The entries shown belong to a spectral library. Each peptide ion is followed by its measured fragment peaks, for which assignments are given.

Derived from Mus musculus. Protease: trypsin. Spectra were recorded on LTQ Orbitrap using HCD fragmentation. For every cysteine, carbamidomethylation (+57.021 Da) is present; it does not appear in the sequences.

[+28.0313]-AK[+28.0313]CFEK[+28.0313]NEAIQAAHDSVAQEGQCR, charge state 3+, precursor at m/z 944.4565
110.071 46 imm(H)
148.097 76
175.118 21 y(1)
178.189 32
211.143 38
253.094 19 int. HD
276.243 17
284.361 19
317.319 18
331.095 17
483.715 18
520.228 41 y(4)
532.280 31
546.279 81 b(8)(2+)
567.802 21
581.802 100 b(9)(2+)
626.677 19
638.343 41 b(10)(2+)
641.006 18
649.284 19 y(5)
649.858 18
671.539 19
676.676 18
692.346 39 b(5)
702.370 61 b(11)(2+)
785.252 18
816.352 65
817.345 18
848.374 46 y(7)
880.338 34
890.413 18
900.461 20
908.446 28
909.203 23
926.466 71
935.455 20
947.433 28 y(8)
992.494 24 b(17)(2+)
1034.483 93 y(9)
1035.456 32
1042.571 17
1063.556 21 a(8)
1073.884 17
1091.556 28 b(8)
1135.972 18
1149.499 74 y(10)
1162.600 38 b(9)
1189.584 19
1225.609 17
1269.497 20
1275.686 24 b(10)
1284.996 19
1286.553 39 y(11)
1304.648 20
1349.605 17
1357.556 19
1367.135 21
1405.217 17
1405.740 21
1413.966 17
1539.682 24 y(14)-NH3
1681.797 17
1753.817 18
1993.744 22
Reliability: highly likely, 90%

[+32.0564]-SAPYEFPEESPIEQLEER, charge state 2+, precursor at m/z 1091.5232
110.071 13
116.070 14
120.080 18 imm(F)
126.054 12
136.076 45 imm(Y)
141.102 12
155.082 14
163.138 38 a(2)
169.097 18
175.119 86 y(1)
178.194 20
183.149 13
191.132 32 b(2)
199.107 18
204.087 11
227.102 38
233.129 74
242.149 12
261.124 78
268.165 13
279.883 11
293.112 23
298.142 16
304.161 31 y(2)
327.133 13
340.186 19 int. PIE
362.173 10
390.168 92 int. PYE
443.174 14 int. PEES
451.249 12 b(4)
537.238 24 int. PYEF
580.290 23 b(5)
653.313 16 int. PEESPI
674.347 31 y(5)
804.889 11
857.780 10
902.524 22
903.509 15
988.621 11
1013.537 35 y(8)
1014.138 16
1014.527 28
1022.154 37
1022.641 30
1031.143 22
1036.663 11
1052.517 13
1073.656 43
1082.677 10
1100.561 32 y(9)
1102.549 11
1116.759 10
1229.598 18 y(10)
1230.610 21 y(10) M+1
1231.588 10
1269.453 11
1358.615 11
1414.651 12
1416.782 11
1439.679 11
1441.673 10
1455.688 100 y(12)
1602.766 24 y(13)
1992.939 12
Reliability: highly likely, 90%

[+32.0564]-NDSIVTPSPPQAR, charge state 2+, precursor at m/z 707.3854
114.128 23
117.098 3
119.112 35 a(1)
120.095 6
130.085 4
133.042 3
136.076 9
148.097 20
158.092 3 y(1)-NH3
175.119 21 y(1)
178.196 5
185.091 5 int. PS
201.122 5 int. SI
234.137 6 a(2)
262.133 15 b(2)
284.664 11
290.128 5
323.171 4 int. PPQ
326.135 8
331.155 13 b(3)-H2O
332.138 3 b(3)-NH3
347.152 4
349.166 33 b(3)
354.130 3
376.706 5 y(7)(2+)
384.188 3
385.200 8
394.206 3 int. PPQA
401.216 9
425.201 4
427.228 4 y(8)(2+)
434.255 6 a(4)
444.241 12 b(4)-H2O
453.197 10
462.251 14 b(4)
471.268 4 y(4)
508.290 8
530.262 4
551.294 22 y(5)-NH3
554.246 7
561.318 6 b(5)
568.318 28 y(5)
655.355 12 y(6)
658.321 5
675.371 5
675.861 3
734.392 5 y(7)-H2O
735.378 8 y(7)-NH3
752.405 100 y(7)
754.401 5
787.396 5
809.431 16
821.414 4
853.454 45 y(8)
908.500 3
934.510 4 y(9)-H2O
935.475 3
952.520 47 y(9)
1065.610 9 y(10)
1152.644 17 y(11)
1238.664 5
1267.664 27 y(12)
1277.651 4
1305.639 7
Reliability: highly likely, 90%

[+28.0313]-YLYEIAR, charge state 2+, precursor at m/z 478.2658
120.081 3
136.076 2 imm(Y)
146.063 1
158.092 2 y(1)-NH3
164.107 100 a(1)
164.122 2
164.131 2
175.119 11 y(1)
215.138 1
229.130 3 y(2)-NH3
246.155 1 y(2)
249.160 3 int. LY-CO
274.187 4
277.156 5 int. LY
293.113 3 int. YE
342.215 3 y(3)-NH3
359.241 5 y(3)
406.198 8 int. LYE
464.287 1
486.809 2
488.284 2 y(4)
528.331 2
584.872 1
635.397 1
651.346 7 y(5)
747.404 2 y(6)-NH3
764.431 58 y(6)
792.429 2
Reliability: highly likely, 90%

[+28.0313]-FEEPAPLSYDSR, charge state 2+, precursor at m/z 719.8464
110.071 2
112.086 3 imm(R-NH3)
114.127 3
116.070 4
120.080 2 imm(F)
130.085 3
130.980 2
131.070 3
131.114 3
133.043 3
136.075 4 imm(Y)
148.097 7
148.112 100 a(1)
155.070 3
158.092 4 y(1)-NH3
169.096 3 int. PA
171.113 3
174.058 4
175.119 21 y(1)
178.196 3
185.166 2
212.103 3
234.134 15
246.127 3
259.093 3 int. EE
262.151 19 y(2)
272.170 5
274.120 3
274.275 2
277.152 3 a(2)
288.202 14
294.146 3
305.150 5 b(2)
356.046 3
419.200 3
451.260 2
476.175 3
508.644 3
533.700 3
577.396 3
642.169 3
655.385 5
670.709 3
691.338 3
701.867 3
710.829 3 precursor-H2O(2+)
837.413 6 y(7)
867.509 3
908.435 4 y(8)
910.676 3
962.495 3
1005.498 21 y(9)
1012.547 3
1134.548 3 y(10)
1141.096 3
1150.066 3
1159.313 3
1229.653 3
1245.579 8 y(11)-H2O
1263.591 24 y(11)
1295.618 3
1310.641 3
1311.644 3
1323.637 3
Reliability: highly likely, 90%

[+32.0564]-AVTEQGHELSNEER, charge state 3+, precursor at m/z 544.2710
110.070 49 imm(H)
148.096 26
158.963 22
173.129 13 int. VT-CO
175.119 63 y(1)
175.174 19 a(2)
178.202 21
183.112 13 int. VT-H2O
201.122 17 int. VT
208.098 12 y(3)-H2O(2+)
213.122 45
231.097 12 int. TE
241.118 22
304.161 42 y(2)
364.203 22
375.599 13
416.175 15 y(3)-NH3
416.744 16
441.283 14
451.287 20
488.287 33
488.627 54
495.266 14
507.236 32 y(8)(2+)
513.277 15
525.318 18
527.977 13
530.993 98
531.955 15
532.276 15
535.266 40
537.953 15
538.290 21
547.250 28 y(4)
591.769 17
599.783 14 y(10)(2+)
611.882 28
617.285 12
634.278 61 y(5)
642.358 25
655.291 17 y(11)-H2O(2+)
675.929 90
676.427 92
682.288 12
700.479 13
708.381 14
714.823 30 y(12)(2+)
728.859 12 b(13)(2+)
731.945 15
740.448 27
747.365 78 y(6)
764.357 33 y(13)(2+)
858.400 21 y(7)-H2O
876.407 100 y(7)
878.400 15
1013.471 33 y(8)
1070.485 73 y(9)
1091.444 13
1158.665 13
1181.501 15 y(10)-NH3
1198.583 15 b(11)
1250.879 13
1486.840 14
1490.523 13
Reliability: highly likely, 90%